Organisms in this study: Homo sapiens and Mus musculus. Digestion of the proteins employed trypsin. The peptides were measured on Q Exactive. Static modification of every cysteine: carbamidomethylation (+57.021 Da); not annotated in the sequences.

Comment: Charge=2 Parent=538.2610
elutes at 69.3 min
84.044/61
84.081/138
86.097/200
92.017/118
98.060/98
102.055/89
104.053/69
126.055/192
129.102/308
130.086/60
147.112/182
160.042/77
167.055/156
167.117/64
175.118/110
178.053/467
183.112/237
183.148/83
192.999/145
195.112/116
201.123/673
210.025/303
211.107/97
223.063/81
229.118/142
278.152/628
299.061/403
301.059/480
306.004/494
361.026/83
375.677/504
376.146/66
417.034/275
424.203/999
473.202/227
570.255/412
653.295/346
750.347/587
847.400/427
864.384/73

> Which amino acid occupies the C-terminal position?
K, lysine.

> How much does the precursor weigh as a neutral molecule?
1074.507 Da, the result of (m/z minus 1.00728) times 2.

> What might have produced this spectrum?
* EVPPPYDMK, 99%

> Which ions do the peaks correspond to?
  424.203 y7++
  201.123 a2
  278.152 y2
  750.347 y6
  375.677 y6++
  847.400 y7
  570.255 PPPYD internal
  653.295 y5
  129.102 y1-H2O
  473.202 PPYD internal
  147.112 y1
  229.118 b2
  84.081 immonium K-NH3
  195.112 PP internal
  211.107 b2-H2O
  102.055 a1
  104.053 immonium M
  167.117 PP-CO internal
  84.044 immonium E-H2O
  130.086 y1-NH3

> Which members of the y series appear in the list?
y1, y2, y5, y6 and y7.

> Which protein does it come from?
E3 ubiquitin-protein ligase RBBP6 (RBBP6, Q7Z6E9, Homo sapiens), residues 801 to 809.

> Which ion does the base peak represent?
The signal at m/z 424.203 corresponds to y7++, namely the last 7 residues (PPPYDMK), charge 2+.